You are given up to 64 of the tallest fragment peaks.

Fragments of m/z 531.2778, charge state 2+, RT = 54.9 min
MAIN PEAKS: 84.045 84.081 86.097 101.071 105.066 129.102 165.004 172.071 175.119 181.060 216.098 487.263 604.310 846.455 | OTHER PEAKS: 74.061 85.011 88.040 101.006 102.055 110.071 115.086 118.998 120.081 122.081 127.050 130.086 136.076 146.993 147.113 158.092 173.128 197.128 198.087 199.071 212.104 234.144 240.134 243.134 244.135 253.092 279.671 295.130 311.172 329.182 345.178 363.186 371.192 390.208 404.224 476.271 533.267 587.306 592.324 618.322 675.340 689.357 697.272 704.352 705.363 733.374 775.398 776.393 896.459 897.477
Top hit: SQIEQIESK (confident, 99%)
PTMs: none; Chemical formula: C44H76N12O18; Calculated mass: 1060.5401 Da; Mass error: +0.9 ppm; Explained intensity: 42%; Backbone bonds with an ion: 6 of 8; Measured neutral mass: 1060.541 Da
Peaks accounted for:
- 216.10: b2
- 86.10: L/I immonium
- 129.10: y1-H2O
- 84.05: E-H2O immonium
- 846.46: y7
- 101.07: Q immonium
- 84.08: K-NH3 immonium
- 733.37: y6
- 234.14: y2
- 371.19: internal-QIE
- 147.11: y1
- 199.07: b2-NH3
- 363.19: y3
- 345.18: y3-H2O
- 102.06: E immonium
- 476.27: y4
- 130.09: y1-NH3
- 311.17: b3-H2O
- 587.31: y5-NH3
- 329.18: b3
- 198.09: b2-H2O

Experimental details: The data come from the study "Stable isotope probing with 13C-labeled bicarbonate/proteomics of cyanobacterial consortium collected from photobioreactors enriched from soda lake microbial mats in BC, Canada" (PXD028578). Conditions of this sample: organism: cyanobacterial consortium (Candidatus Phormidium alkaliphilum with heterotrophic bacteria); material: cell pellet; treatment: 13C-bicarbonate (2% 13C); setting: stirred photobioreactor, 16:8 h light:dark. Proteolytic enzyme: trypsin. Instrument: Q Exactive, HCD.